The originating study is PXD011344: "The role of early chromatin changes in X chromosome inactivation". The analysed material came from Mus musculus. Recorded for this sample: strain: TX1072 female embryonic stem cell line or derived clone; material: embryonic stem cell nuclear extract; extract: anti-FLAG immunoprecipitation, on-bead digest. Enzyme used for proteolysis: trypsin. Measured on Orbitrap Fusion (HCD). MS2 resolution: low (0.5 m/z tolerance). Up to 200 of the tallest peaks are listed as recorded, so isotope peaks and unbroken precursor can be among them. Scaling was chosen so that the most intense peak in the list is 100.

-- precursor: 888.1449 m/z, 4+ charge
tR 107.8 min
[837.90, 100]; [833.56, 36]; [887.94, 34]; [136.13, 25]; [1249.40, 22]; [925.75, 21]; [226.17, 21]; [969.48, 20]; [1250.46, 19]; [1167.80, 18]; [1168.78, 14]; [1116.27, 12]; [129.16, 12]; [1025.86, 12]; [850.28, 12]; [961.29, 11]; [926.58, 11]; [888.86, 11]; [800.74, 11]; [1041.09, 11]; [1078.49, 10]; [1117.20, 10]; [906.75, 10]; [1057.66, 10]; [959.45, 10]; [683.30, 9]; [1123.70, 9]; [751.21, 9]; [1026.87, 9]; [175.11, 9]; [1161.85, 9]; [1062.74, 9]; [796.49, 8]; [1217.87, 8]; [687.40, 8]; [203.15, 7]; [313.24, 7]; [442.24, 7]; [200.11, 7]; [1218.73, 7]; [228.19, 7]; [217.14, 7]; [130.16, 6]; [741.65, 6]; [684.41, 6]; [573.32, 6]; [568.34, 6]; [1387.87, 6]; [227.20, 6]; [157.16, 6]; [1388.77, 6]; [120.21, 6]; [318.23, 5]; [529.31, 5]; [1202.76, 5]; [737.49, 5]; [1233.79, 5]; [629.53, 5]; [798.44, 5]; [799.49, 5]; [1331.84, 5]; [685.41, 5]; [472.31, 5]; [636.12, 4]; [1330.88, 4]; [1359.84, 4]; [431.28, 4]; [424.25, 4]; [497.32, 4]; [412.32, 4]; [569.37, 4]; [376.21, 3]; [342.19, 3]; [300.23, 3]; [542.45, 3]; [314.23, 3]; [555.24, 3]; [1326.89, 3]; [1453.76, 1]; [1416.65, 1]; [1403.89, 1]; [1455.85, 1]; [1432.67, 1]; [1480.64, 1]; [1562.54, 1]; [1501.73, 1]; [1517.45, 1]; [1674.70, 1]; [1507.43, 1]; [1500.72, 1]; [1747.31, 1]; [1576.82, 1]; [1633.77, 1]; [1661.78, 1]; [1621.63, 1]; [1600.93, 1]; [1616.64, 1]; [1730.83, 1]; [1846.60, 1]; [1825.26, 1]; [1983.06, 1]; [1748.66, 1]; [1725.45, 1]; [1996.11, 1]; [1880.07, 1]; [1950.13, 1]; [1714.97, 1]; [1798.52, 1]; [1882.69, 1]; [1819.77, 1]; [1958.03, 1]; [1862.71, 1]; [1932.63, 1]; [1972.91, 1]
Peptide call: TTPQ(-17.03)SEM(+15.99)GGYYCNVCDCVVKDSINFLDHINGK
Probability correct: 0.60
Other possibilities: none of these, probability 0.40
Precursor neutral mass: 3548.550 Da
Annotated peaks: 120.21 immonium F; 129.16 y1-H2O; 136.13 immonium Y; 175.11 a2; 203.15 b2; 318.23 y3; 342.19 y6(2+); 431.28 y4; 472.31 y8(2+); 529.31 y9(2+); 568.34 y5; 629.53 y11(2+); 683.30 y6; 751.21 y13(2+); 796.49 y7; 800.74 y14(2+); 833.56 y22(3+); 850.28 y15(2+); 959.45 y17(2+); 969.48 y26-H2O(3+) or y26-NH3(3+); 1025.86 b19(2+); 1057.66 y9; 1116.27 b30(3+); 1331.84 y23(2+); 1748.66 b16